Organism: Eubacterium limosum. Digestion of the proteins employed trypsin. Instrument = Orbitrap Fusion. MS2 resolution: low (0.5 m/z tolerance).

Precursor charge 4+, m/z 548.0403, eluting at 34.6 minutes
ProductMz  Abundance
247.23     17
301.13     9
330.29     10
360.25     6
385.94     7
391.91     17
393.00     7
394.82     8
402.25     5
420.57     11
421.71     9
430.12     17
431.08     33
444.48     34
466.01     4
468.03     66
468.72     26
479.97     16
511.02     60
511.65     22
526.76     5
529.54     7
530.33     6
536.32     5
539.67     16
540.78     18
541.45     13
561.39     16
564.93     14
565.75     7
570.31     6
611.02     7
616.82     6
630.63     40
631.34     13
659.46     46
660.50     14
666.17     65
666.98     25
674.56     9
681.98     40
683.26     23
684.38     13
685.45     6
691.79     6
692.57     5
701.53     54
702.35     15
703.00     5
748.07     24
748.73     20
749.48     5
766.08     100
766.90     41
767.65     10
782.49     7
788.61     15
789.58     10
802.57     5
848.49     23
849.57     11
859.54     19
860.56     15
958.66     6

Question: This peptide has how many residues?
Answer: A total of 21 residues.

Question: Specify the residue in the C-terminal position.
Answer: Lysine [K].

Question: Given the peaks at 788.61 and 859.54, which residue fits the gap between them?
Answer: The interval measures 70.93 and matches alanine (A), residue mass 71.04.

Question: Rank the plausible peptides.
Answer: {"HSIEVAHLAGLMAAELDANVK": "very strong"}

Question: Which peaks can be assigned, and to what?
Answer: [(360.25, "y3"), (431.08, "y4"), (659.46, "y6"), (330.29, "y6^2"), (788.61, "y7"), (394.82, "y7^2"), (859.54, "y8"), (466.01, "y9^2"), (958.66, "b9"), (479.97, "b9^2"), (564.93, "b11^2"), (630.63, "b12^2"), (666.17, "b13^2"), (701.53, "b14^2"), (468.03, "b14^3"), (766.08, "b15^2"), (511.02, "b15^3"), (681.98, "b20^3"), (444.48, "b8^2 or b13^3"), (660.50, "y6+i")]